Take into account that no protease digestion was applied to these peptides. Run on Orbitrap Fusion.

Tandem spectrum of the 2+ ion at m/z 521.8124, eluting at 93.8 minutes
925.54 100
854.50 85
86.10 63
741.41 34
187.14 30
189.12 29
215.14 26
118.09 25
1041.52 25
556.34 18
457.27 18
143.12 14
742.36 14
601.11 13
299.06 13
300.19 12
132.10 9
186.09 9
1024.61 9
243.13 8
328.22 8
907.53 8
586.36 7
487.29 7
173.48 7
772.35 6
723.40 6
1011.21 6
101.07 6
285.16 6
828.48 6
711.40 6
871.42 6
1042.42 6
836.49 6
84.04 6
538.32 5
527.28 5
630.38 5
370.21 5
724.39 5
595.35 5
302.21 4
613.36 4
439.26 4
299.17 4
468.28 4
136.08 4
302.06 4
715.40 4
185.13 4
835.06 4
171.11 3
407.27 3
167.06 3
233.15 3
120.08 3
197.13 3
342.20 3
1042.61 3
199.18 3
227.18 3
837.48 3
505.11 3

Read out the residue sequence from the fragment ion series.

The precursor ion at m/z 521.8124 carries charge 2+, so its neutral mass is 1041.610 Da.

The y ladder begins at 19.018 (water plus a proton) and is read from the C-terminus:
y1 118.09: +99.07 = V
y2 189.12: +71.03 = A
y3 302.21: +113.09 = L/I
y5 487.29: +185.08 = a mass that would fit A + N, or G + Q
y6 586.36: +99.07 = V
y7 715.40: +129.04 = E
y8 828.48: +113.08 = L/I
MH+ minus the last y ion: 214.14 = a mass that would fit L/I + T

b series, reading in from the N-terminus, initial value a proton (1.007):
b2 215.14: +214.13 = a mass that would fit L/I + T
b3 328.22: +113.08 = L/I
b4 457.27: +129.05 = E
b5 556.34: +99.07 = V
b6 613.36: +57.02 = G
b7 741.41: +128.05 = Q
b8 854.50: +113.09 = L/I
b9 925.54: +71.04 = A
Beyond the last b ion, up to the whole peptide (MH+, less water): 99.07 = V

From these steps alone: {214.13}LEVGQLAV. Any L could be I.

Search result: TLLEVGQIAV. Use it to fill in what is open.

TL weighs 214.132, for the gap of 214.13.
Whole peptide: calculated 1041.607 Da, measured 1041.610.

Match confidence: near certain, 99%
Peak identities:
m/z 118.09: y(1)
m/z 189.12: y(2)
m/z 302.21: y(3)
m/z 487.29: y(5)
m/z 586.36: y(6)
m/z 715.40: y(7)
m/z 828.48: y(8)
m/z 215.14: b(2)
m/z 328.22: b(3)
m/z 457.27: b(4)
m/z 556.34: b(5)
m/z 613.36: b(6)
m/z 741.41: b(7)
m/z 854.50: b(8)
m/z 925.54: b(9)
m/z 171.11: y(2)-H2O
m/z 197.13: b(2)-H2O
m/z 439.26: b(4)-H2O
m/z 538.32: b(5)-H2O
m/z 595.35: b(6)-H2O
m/z 723.40: b(7)-H2O
m/z 724.39: b(7)-NH3
m/z 836.49: b(8)-H2O
m/z 837.48: b(8)-NH3
m/z 907.53: b(9)-H2O
m/z 187.14: a(2)
m/z 185.13: int(IA)
m/z 186.09: int(GQ)
m/z 199.18: int(LL-CO)
m/z 227.18: int(LL)
m/z 243.13: int(LE)
m/z 285.16: int(VGQ)
m/z 299.17: int(GQI)
m/z 342.20: int(LEV)
m/z 370.21: int(GQIA)
m/z 84.04: imm(E-H2O)
m/z 86.10: imm(L/I)
m/z 101.07: imm(Q)